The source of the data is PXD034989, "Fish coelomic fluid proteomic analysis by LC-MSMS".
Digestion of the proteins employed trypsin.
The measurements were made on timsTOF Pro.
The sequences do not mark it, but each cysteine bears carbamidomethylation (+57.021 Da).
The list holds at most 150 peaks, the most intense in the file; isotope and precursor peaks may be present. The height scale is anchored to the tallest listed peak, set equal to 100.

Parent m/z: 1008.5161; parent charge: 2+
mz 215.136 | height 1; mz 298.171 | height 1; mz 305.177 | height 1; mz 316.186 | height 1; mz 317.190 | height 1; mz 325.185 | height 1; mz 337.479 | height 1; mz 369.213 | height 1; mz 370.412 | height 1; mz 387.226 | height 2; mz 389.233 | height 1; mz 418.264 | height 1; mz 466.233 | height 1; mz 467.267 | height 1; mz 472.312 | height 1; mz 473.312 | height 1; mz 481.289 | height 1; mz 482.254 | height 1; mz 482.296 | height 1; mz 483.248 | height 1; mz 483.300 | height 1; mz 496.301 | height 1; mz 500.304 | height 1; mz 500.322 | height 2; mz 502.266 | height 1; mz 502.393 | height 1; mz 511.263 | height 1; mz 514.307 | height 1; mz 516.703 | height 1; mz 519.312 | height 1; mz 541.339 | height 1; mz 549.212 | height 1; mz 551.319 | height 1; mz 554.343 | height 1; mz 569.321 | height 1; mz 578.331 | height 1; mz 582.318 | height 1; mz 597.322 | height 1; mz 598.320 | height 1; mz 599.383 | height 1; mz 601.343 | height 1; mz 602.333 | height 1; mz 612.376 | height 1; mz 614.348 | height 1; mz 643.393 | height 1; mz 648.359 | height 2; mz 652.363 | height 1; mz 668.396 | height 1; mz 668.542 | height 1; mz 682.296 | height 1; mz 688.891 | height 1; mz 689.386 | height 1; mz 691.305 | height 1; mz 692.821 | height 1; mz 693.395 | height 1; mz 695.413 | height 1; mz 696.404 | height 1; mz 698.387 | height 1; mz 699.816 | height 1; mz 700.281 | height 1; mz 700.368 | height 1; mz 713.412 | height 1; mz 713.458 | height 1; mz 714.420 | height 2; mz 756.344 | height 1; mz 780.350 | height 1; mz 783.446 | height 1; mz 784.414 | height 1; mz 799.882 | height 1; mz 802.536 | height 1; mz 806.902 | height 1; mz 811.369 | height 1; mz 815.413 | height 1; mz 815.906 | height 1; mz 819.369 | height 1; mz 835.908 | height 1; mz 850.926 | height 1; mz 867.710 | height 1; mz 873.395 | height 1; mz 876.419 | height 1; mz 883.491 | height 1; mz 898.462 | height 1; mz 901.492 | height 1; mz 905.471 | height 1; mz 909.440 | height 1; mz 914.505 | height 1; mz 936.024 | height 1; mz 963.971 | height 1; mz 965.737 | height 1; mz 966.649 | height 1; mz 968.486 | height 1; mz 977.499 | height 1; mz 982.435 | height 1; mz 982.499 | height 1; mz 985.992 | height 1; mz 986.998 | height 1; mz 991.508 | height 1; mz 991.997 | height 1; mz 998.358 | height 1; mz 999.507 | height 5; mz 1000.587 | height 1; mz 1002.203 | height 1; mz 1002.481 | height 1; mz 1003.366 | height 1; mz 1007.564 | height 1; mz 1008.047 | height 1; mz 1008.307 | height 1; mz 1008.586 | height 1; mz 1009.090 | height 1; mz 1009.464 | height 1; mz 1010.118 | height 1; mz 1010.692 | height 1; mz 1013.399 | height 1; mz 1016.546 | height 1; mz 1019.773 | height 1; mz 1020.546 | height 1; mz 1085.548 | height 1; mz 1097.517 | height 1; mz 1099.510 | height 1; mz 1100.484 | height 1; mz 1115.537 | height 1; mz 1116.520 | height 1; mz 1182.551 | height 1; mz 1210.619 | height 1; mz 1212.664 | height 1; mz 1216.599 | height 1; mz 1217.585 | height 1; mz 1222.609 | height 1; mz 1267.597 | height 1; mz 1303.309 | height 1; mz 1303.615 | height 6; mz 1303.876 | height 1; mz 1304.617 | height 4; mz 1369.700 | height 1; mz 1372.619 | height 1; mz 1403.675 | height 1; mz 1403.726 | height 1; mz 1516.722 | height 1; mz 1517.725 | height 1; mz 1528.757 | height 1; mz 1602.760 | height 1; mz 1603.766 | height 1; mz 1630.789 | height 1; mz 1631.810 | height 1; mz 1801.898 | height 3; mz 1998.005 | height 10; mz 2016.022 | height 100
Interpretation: TLTALNVSTNSHEETLTGK
Assignment confidence: fairly high, 90%
Formula: C84H142N24O33; Monoisotopic mass: 2015.0171 Da; Share of listed intensity explained: 70%; Bonds covered: 12 of 18; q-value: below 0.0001; Protein match: Uncharacterized protein LOC109053368 (LOC109053368, A0A9Q9V020); Position in protein: 205-223; Precursor neutral mass: 2015.018 Da; Order taken from the database: T1-L2, N10-E13, T17-K19
Marked peaks:
2016.02  p
1303.62  y12
999.51  p-H2O^2
1304.62  y12+i
1801.90  y17
648.36  y6
387.23  b4
695.41  b7-H2O
500.30  b5
418.26  y4
369.21  b4-H2O
305.18  y3
696.40  b7-NH3
713.41  b7
482.30  b5-H2O
1115.54  y10
519.31  y5
597.32  b6-NH3
815.41  y15^2
483.30  b5-H2O+i
850.93  y16^2
215.14  b2
799.88  b15^2
316.19  b3
598.32  b6-NH3+i
901.49  b9
1516.72  y14
472.31  a5
1085.55  b11-NH3
1222.61  b12-NH3
806.90  y15-NH3^2
1517.73  y14+i
298.17  b3-H2O
1097.52  y10-H2O
883.49  b9-H2O
1216.60  y11
614.35  b6